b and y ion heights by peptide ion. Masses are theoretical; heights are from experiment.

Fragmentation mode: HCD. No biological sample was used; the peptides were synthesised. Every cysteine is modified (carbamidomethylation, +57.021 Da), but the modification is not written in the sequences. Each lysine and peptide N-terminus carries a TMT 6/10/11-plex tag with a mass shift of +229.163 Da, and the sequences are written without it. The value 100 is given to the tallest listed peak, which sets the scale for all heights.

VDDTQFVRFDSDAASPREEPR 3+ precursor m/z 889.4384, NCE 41
175.119 43 y1
272.172 100 y2
329.239 13 b1
401.214 8 y3
444.266 25 b2
506.762 13 y9++
530.257 7 y4
559.292 47 b3
595.822 4 b8++
607.792 7 y11++
660.340 12 b4
726.870 18 b10++
770.386 6 b11++
783.411 3 y6
788.399 31 b5
827.899 23 b12++
863.418 7 b13++
898.936 3 b14++
935.467 15 b6
1012.517 8 y9
1034.536 7 b7
1214.576 3 y11

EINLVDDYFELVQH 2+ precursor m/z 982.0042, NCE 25
156.077 100 y1
284.135 83 y2
383.204 33 y3
496.288 33 y4
798.492 33 b5
913.519 33 b6
1028.546 33 b7
1191.609 17 b8
1467.720 17 b10
1580.805 17 b11

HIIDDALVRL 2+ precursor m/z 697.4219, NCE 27
288.203 5 y2
367.229 35 b1
447.748 12 b6++
480.313 27 b2
504.290 8 b7++
553.824 4 b8++
571.393 100 y5
593.397 9 b3
631.875 53 b9++
686.420 74 y6
708.424 70 b4
801.446 7 y7
823.451 78 b5
894.488 7 b6
914.531 26 y8
1007.572 6 b7
1027.615 31 y9
1106.641 6 b8

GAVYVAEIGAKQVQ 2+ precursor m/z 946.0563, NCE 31
147.076 2 y1
287.192 13 b1
358.229 46 b2
374.203 2 y3
457.297 79 b3
620.361 92 b4
719.429 69 b5
731.461 18 y4
759.458 65 b11++
790.466 33 b6
802.498 15 y5
823.488 100 b12++
859.520 75 y6
873.022 92 b13++
919.509 58 b7
972.604 31 y7
1032.593 31 b8
1089.614 11 b9
1101.646 20 y8
1160.651 9 b10
1172.684 46 y9
1271.752 19 y10
1434.815 20 y11
1517.909 2 b11
1533.884 5 y12
1604.921 2 y13

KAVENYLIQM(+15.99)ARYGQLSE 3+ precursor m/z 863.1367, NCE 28
148.060 7 y1
235.092 23 y2
294.218 2 b1++
329.736 3 b2++
348.177 7 y3
379.270 10 b3++
443.792 18 b4++
500.813 24 b5++
582.345 64 b6++
587.428 4 b1
599.780 4 y10++
638.887 100 b7++
695.429 66 b8++
696.320 3 y6
757.534 3 b3
759.458 31 b9++
832.976 16 b10++
852.421 11 y7
868.495 8 b11++
886.576 3 b4
923.458 15 y8
946.545 11 b12++
1000.619 4 b5
1028.077 4 b13++
1056.587 5 b14++
1070.494 10 y9
1120.617 18 b15++
1163.682 8 b6
1177.159 14 b16++
1198.552 20 y10
1220.675 3 b17++
1276.767 4 b7
1311.636 15 y11
1389.851 3 b8
1424.720 4 y12

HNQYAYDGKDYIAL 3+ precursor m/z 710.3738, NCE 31
132.102 8 y1
203.139 17 y2
241.140 3 b2++
305.169 94 b3++
316.223 1 y3
367.229 10 b1
386.701 96 b4++
422.219 100 b5++
481.272 10 b2
503.751 13 b6++
561.264 21 b7++
589.775 4 b8++
609.331 27 b3
768.404 8 b9++
772.394 11 b4
825.917 44 b10++
843.431 28 b5
907.449 39 b11++
963.991 13 b12++
999.510 6 b13++
1006.494 3 b6
1008.593 7 y7
1121.521 4 b7
1123.620 8 y8
1286.683 7 y9
1357.720 3 y10

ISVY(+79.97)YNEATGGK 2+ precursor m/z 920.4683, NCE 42
343.254 99 b1
376.276 99 y1
430.286 100 b2
433.297 32 y2
490.319 57 y3
529.355 45 b3
591.366 40 y4
662.403 36 y5
772.384 20 b4
791.446 19 y6
905.489 15 y7
935.448 7 b5
1049.491 12 b6
1068.552 12 y8
1178.533 9 b7

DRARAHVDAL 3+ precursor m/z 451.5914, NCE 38
132.102 65 y1
203.139 20 y2
251.153 15 b2++
345.197 35 b1
364.722 20 b4++
400.240 20 b5++
468.770 100 b6++
501.298 5 b2
518.304 20 b7++
575.818 95 b8++
611.336 10 b9++